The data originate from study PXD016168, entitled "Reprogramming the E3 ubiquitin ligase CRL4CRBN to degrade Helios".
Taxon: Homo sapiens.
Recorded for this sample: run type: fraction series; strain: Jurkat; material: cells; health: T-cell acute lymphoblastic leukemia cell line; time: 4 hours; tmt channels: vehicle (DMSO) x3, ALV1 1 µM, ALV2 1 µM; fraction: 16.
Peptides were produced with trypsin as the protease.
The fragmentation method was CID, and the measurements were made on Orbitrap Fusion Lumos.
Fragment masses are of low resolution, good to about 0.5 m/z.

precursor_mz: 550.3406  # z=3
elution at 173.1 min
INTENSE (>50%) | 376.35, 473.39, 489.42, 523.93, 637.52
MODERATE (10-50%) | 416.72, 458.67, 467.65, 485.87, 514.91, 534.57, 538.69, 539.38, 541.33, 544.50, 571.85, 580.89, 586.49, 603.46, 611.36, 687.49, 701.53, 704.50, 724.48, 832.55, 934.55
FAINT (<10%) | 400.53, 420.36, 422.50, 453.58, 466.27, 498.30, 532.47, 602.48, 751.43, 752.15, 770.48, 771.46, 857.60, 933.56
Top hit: (+229.16)-SATIVMLTNLK(+229.16)
Match confidence: confident
Modifications: a TMT 6/10/11-plex tag on the N-terminus and a TMT 6/10/11-plex tag on K11 | Theoretical neutral mass: 1647.9999 Da | Intensity explained: 65% | Bond coverage: 7 of 10 | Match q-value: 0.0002 | Protein's organism: Homo sapiens
Matched peaks:
y1 376.35
b6++ 416.72
b7++ 473.39
y2 489.42
b8-H2O++ 514.91
b8++ 523.93
p-H2O+++ 544.50
b9-H2O++ or y8-H2O++ 571.85
y8++ or b9++ 580.89
y3-NH3 586.49
b4 602.48
y3 603.46
b10++ 637.52
y4-NH3 687.49
b5 701.53
y4 704.50
b6 832.55